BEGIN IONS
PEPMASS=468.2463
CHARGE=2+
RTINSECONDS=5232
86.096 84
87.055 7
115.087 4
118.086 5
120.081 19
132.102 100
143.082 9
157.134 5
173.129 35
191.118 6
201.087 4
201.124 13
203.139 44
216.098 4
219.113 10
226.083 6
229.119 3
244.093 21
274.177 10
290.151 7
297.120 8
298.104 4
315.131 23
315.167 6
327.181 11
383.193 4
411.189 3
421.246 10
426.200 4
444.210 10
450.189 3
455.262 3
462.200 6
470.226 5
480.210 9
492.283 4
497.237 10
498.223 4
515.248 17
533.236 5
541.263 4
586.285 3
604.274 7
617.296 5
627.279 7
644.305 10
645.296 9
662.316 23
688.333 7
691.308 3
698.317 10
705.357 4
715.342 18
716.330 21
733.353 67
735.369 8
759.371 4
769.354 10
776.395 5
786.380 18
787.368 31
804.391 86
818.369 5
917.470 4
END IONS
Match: SLNEAFAAL
How sure: 0.99
Mods: none
Molecular formula: C42H66N10O14
Calculated monoisotopic mass: 934.4760 Da
Error: +2.2 ppm
Explained intensity: 85%
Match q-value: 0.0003
Measured neutral mass: 934.478 Da
Peak identities:
ion	m/z
imm L/I	86.096
imm N	87.055
int(AA-CO)	115.087
imm F	120.081
y1	132.102
int(AA)	143.082
a2	173.129
int(AF-CO)	191.118
int(EA)	201.087
b2	201.124
y2	203.139
int(NE-CO)	216.098
int(AF)	219.113
int(NE-H2O)	226.083
int(NE)	244.093
y3	274.177
int(AFA)	290.151
int(NEA-H2O)	297.120
int(NEA)	315.131
b3	315.167
y4	421.246
b4-H2O	426.200
b4	444.210
int(NEAF)	462.200
y5	492.283
b5-H2O	497.237
b5-NH3	498.223
b5	515.248
b6-H2O	644.305
b6	662.316
a7	705.357
b7-H2O	715.342
b7-NH3	716.330
b7	733.353
y7	735.369
a8	776.395
b8-H2O	786.380
b8-NH3	787.368
b8	804.391

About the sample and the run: Sample from Homo sapiens. The sample: run type: fraction series; strain: SK-N-MC expressing HLA-A*02:01; material: cells; health: Ewing sarcoma; treatment: untreated; extract: HLA class I peptides (bb7.2 immunoprecipitation); fraction: 7. The experiment did not involve protease digestion of the sample. The mass spectrometer was Orbitrap Fusion.